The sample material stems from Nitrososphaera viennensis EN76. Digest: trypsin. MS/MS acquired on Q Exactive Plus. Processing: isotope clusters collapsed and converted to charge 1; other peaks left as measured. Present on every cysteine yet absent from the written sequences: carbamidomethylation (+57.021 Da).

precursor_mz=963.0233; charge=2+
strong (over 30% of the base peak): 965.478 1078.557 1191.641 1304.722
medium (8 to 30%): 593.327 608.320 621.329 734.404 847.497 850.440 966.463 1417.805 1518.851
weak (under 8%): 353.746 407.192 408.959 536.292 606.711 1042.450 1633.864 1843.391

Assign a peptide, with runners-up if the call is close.
* KYDTLLILDEIATGFGR, probability 0.99

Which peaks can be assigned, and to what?
407.192: b3
593.327: a5
608.320: y6
621.329: b5
734.404: b6
847.497: b7
850.440: y8
965.478: y9
1078.557: y10
1191.641: y11
1304.722: y12
1417.805: y13
1518.851: y14
1633.864: y15

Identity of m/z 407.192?
m/z: 407.192 | Ion: b3 | Description: the first 3 residues (KYD), charge 1+

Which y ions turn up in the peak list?
y6, y8, y9, y10, y11, y12, y13, y14 and y15.